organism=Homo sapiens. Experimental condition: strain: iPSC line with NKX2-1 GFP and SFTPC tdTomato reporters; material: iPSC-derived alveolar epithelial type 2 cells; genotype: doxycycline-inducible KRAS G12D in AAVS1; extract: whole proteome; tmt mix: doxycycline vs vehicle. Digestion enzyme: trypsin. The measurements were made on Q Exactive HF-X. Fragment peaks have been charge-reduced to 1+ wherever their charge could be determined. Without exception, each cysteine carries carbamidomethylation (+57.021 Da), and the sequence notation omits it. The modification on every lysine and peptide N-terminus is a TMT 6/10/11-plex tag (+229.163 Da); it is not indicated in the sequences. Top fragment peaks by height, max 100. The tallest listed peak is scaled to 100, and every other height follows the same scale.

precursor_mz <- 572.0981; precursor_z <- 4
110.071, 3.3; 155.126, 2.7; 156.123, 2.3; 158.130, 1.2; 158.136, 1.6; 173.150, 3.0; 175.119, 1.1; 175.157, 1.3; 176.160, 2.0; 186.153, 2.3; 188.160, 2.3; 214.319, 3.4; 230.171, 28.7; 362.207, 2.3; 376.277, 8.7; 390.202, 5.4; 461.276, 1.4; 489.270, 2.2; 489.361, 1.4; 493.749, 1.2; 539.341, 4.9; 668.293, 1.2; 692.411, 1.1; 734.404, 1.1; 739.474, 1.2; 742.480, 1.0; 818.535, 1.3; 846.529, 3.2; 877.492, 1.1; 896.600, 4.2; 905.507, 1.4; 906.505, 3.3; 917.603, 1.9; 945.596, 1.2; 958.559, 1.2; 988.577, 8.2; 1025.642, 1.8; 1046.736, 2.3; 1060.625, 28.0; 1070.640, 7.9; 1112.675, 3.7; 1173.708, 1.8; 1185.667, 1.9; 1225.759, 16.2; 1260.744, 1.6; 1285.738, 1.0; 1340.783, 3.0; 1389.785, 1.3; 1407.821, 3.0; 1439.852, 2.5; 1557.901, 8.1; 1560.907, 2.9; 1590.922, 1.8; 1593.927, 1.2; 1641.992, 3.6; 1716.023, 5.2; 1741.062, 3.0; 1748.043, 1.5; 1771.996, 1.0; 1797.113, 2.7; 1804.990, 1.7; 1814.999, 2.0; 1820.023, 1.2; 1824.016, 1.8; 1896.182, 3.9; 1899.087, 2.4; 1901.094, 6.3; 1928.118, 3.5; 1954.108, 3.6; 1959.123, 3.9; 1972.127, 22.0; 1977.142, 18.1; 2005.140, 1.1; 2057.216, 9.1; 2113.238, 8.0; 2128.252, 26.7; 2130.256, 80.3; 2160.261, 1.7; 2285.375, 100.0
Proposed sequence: CVKVDLSEKYK - 99%
Elemental formula: C92[13C]16H181N19[15N]4O27S
Error: -0.1 ppm
Intensity explained: 45%
Bond coverage: 10 of 10
Measured neutral mass: 2284.363 Da
Residues the ladder does not order: none
What each peak is: 230.171 = whole tag, 362.207 = a1, 376.277 = y1, 390.202 = b1, 461.276 = a2, 489.270 = b2, 539.341 = y2, 818.535 = a3, 846.529 = b3, 896.600 = y3, 917.603 = a4, 945.596 = b4, 1025.642 = y4, 1060.625 = b5, 1112.675 = y5, 1173.708 = b6, 1225.759 = y6, 1260.744 = b7, 1340.783 = y7, 1389.785 = b8, 1439.852 = y8, 1797.113 = y9, 1896.182 = y10, 2285.375 = p